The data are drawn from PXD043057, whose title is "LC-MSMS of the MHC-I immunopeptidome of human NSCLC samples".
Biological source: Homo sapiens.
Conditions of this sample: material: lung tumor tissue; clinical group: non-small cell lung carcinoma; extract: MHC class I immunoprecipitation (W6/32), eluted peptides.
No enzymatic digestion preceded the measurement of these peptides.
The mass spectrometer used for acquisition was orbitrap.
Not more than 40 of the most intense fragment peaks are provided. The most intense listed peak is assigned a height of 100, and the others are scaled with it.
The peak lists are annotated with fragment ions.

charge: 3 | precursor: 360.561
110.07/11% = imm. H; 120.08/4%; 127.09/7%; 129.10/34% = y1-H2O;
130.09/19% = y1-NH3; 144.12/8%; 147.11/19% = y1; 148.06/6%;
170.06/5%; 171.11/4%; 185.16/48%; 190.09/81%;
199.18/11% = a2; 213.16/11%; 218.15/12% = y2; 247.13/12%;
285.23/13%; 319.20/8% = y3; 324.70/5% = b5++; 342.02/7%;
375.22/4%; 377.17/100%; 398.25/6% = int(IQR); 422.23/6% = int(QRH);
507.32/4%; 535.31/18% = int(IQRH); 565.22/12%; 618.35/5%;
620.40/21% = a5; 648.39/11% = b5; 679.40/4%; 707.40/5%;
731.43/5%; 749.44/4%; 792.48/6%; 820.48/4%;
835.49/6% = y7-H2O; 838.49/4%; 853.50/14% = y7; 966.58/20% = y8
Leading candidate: IIQRHLTAK
Conf.: 99%
Next best: -
Mods: none; Elemental formula: C48H86N16O12; Bonds covered: 6 of 8; Protein match: Tumor necrosis factor alpha-induced protein 8 (TNFAIP8, O95379); Residues: 142-150; Taxon: Homo sapiens; Measured neutral mass: 1078.661 Da